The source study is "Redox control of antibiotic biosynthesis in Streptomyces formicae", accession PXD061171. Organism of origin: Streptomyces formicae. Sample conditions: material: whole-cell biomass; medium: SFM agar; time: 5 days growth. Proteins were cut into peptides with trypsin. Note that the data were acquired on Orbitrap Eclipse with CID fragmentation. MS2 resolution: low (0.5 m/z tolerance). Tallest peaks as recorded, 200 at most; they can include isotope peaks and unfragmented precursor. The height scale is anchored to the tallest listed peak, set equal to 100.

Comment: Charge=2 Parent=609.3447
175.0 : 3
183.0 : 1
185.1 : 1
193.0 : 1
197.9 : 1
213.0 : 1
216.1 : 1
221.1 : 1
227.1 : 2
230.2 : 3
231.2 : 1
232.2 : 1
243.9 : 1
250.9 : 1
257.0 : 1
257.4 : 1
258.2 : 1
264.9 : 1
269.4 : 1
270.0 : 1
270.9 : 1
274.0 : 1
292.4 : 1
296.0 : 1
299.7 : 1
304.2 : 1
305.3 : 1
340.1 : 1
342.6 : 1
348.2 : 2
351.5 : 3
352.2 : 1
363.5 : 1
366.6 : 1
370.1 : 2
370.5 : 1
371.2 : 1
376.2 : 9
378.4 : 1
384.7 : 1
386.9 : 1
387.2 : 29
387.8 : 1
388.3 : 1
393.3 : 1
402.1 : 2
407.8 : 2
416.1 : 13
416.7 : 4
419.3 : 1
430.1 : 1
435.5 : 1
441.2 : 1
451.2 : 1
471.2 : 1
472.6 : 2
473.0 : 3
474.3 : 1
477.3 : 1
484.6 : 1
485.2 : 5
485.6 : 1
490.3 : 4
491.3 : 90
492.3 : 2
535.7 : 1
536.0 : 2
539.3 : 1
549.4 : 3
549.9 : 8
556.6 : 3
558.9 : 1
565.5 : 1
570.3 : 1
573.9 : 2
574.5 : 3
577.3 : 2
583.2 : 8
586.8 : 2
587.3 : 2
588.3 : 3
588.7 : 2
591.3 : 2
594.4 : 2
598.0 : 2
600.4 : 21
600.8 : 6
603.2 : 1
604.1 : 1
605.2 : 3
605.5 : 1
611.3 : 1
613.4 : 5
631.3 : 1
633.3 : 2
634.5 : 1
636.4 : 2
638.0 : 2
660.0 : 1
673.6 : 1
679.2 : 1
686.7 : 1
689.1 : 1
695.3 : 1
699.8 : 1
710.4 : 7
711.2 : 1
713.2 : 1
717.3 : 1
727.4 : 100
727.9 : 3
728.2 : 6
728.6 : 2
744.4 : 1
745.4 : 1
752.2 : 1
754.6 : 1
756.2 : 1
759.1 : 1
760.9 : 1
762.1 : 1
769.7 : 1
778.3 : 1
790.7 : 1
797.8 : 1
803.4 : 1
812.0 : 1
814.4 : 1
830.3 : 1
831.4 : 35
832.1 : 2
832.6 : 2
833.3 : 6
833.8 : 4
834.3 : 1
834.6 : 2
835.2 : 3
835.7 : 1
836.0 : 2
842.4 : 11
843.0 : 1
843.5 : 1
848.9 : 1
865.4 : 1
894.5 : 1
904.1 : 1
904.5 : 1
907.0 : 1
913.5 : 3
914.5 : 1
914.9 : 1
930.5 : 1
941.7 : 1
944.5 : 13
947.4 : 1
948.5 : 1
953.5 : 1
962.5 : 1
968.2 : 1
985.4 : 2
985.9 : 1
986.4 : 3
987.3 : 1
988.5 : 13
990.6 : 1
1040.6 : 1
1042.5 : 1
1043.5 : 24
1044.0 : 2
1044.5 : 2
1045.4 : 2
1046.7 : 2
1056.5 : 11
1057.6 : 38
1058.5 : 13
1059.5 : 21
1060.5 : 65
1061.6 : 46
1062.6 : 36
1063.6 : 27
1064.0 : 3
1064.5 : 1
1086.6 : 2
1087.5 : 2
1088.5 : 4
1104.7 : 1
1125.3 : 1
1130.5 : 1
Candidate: [TMTpro]-ADNPELVR
Confidence: 99%
Could also be: none
Chemical formula: C46[13C]7H89N13[15N]2O17; Calculated monoisotopic mass: 1216.6736 Da; Error: +1.0 ppm; Bonds covered: 6 of 7; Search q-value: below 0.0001; Taxon: Streptomyces formicae; Observed mass: 1216.675 Da
Marked peaks:
* 175.0 = y1
* 376.2 = b1
* 387.2 = y3
* 491.3 = b2
* 492.3 = b2 M+1
* 577.3 = a3
* 588.3 = b3-NH3
* 600.4 = parent-H2O²⁺
* 605.2 = b3
* 613.4 = y5
* 710.4 = y6-NH3
* 727.4 = y6
* 831.4 = b5
* 842.4 = y7
* 944.5 = b6
* 1043.5 = b7